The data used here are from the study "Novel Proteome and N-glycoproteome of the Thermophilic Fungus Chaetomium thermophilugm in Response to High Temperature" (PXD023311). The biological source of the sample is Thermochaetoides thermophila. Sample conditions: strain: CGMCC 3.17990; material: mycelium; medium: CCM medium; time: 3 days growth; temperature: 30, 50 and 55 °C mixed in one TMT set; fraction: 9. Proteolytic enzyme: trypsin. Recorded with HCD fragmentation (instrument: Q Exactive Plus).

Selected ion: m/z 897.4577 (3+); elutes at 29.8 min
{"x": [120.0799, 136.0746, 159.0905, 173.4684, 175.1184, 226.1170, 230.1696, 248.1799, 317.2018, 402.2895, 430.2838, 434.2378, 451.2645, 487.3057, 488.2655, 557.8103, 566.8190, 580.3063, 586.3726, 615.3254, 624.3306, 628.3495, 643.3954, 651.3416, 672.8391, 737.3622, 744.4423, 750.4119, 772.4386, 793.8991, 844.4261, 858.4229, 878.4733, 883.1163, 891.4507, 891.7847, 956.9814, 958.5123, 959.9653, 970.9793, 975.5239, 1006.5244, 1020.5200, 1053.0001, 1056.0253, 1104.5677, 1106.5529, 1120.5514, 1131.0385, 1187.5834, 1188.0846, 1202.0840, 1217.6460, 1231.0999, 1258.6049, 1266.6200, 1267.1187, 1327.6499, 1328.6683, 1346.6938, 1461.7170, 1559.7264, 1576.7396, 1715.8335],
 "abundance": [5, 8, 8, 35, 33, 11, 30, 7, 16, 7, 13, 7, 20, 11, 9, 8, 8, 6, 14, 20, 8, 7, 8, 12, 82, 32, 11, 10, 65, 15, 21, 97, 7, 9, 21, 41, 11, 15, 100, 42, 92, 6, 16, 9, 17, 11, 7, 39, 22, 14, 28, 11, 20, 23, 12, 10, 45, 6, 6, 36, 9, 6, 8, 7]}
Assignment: [TMT6plex]-SLGVGEWRDDELEPQVAEYLR 99%
Explained intensity: 84%
Cleavages seen: 20 of 20
Protein: FAD dependent oxidoreductase domain-containing protein (CTHT_0051260, G0SDC2)
Residues: 365-385
Taxon: Chaetomium thermophilum
Identified fragments: 136.0746 imm Y; 159.0905 imm W; 175.1184 y1+; 226.1170 PQ internal; 230.1696 whole tag; 317.2018 b1+; 402.2895 a2+; 430.2838 b2+; 434.2378 y3-NH3+; 451.2645 y3+; 487.3057 b3+; 488.2655 y8++; 557.8103 b8++; 580.3063 y4+; 586.3726 b4+; 615.3254 b9++; 643.3954 b5+; 651.3416 y5+; 672.8391 b10++; 737.3622 b11++; 744.4423 a6+; 750.4119 y6+; 772.4386 b6+; 793.8991 b12++; 858.4229 b13++; 878.4733 y7+; 891.4507 parent-H2O+++; 891.7847 parent-NH3+++; 958.5123 b7+; 959.9653 y15++; 970.9793 b15++; 975.5239 y8+; 1020.5200 b16++; 1053.0001 y17++; 1056.0253 b17++; 1104.5677 y9+; 1120.5514 b18++; 1131.0385 y19++; 1187.5834 y20++; 1188.0846 y20++ iso1; 1202.0840 b19++; 1217.6460 y10+; 1327.6499 b10-NH3+; 1328.6683 y11-H2O+; 1346.6938 y11+; 1461.7170 y12+; 1559.7264 y13-NH3+; 1576.7396 y13+; 1715.8335 b13+